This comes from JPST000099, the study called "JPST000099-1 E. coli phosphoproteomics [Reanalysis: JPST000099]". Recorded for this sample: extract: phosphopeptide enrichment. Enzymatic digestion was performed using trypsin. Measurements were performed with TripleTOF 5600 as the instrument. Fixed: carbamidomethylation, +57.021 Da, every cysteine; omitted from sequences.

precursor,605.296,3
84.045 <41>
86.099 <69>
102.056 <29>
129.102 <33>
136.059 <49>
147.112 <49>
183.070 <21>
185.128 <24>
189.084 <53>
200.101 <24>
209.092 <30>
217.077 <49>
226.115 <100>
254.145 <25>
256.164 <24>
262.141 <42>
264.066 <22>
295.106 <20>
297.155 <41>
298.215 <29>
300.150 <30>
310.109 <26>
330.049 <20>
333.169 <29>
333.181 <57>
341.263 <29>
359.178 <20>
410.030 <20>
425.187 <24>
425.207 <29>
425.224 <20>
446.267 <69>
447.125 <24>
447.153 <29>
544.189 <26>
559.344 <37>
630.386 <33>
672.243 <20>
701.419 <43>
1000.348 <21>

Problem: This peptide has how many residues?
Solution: 17 residues.

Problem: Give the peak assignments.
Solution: 147.11 = y(1) +K; 262.14 = y(2) +D; 333.18 = y(3) +A; 446.27 = y(4) +I; 559.34 = y(5) +L; 630.39 = y(6) +A; 701.42 = y(7) +A; 544.19 = b(5); 672.24 = b(6) +Q; 129.10 = y(1)-H2O; 189.08 = a(2); 256.16 = internal LAA; 297.16 = internal PQA; 298.22 = internal ALI; 84.05 = immonium E-H2O; 86.10 = immonium L/I; 102.06 = immonium E

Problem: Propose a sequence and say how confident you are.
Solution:
1. SEDDPQAQELAALIADK	99%

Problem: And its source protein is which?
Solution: Mannitol-1-phosphate 5-dehydrogenase (mtlD, Q8XDG9), residues 336 to 352.

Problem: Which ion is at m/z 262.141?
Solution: The ion observed at m/z 262.141 is y(2). It represents the last 2 residues (DK), charge 1+.